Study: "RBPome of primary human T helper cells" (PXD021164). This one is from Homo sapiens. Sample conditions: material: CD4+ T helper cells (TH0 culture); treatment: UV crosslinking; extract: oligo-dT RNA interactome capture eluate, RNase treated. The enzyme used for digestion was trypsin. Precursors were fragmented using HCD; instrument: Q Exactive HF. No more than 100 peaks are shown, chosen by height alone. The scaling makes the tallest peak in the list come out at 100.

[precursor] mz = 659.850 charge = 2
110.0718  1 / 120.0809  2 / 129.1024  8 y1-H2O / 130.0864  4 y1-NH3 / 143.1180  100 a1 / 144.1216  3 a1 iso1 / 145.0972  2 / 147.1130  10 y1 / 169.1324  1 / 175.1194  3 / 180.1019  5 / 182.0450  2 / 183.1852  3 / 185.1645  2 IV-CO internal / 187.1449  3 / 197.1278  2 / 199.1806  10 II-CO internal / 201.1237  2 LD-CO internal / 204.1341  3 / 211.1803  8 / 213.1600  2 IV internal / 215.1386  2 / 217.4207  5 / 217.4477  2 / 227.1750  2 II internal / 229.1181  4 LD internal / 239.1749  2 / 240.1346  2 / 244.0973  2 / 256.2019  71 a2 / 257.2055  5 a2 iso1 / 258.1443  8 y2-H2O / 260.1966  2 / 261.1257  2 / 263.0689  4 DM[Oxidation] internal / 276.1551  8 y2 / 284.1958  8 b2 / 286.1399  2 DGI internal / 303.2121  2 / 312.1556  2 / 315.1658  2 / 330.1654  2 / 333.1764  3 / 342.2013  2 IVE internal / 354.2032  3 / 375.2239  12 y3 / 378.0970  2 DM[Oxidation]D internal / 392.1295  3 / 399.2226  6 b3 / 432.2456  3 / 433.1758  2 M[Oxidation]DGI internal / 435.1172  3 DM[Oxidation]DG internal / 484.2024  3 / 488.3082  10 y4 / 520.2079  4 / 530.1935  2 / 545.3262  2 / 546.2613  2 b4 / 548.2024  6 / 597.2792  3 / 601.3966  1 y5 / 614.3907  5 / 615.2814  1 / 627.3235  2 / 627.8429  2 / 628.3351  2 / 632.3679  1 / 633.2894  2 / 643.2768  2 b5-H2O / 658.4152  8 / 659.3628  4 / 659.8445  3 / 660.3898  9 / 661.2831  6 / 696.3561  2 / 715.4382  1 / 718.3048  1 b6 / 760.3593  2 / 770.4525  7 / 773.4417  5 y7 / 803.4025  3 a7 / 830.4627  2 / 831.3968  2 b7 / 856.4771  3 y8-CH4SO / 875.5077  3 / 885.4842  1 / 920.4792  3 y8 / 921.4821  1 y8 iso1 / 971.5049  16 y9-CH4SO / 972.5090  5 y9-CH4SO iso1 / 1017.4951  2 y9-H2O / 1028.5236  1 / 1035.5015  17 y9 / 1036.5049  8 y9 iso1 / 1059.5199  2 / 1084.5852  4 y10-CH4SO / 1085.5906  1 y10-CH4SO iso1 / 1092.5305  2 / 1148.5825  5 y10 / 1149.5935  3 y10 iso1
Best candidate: [Carbamidomethyl]-LLDM[Oxidation]DGIIVEK (good, 85%)
Modified residues: carbamidomethylation on the N-terminus and oxidation on M4; Monoisotopic mass: 1317.6850 Da; Intensity explained: 70%; Cleavages seen: 9 of 10; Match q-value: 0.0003; Source protein: Eukaryotic translation initiation factor 3 subunit A (EIF3A, Q14152); Position in protein: 341-351; Protein's organism: Homo sapiens; Observed mass: 1317.685 Da; Residues the ladder does not order: D5-G6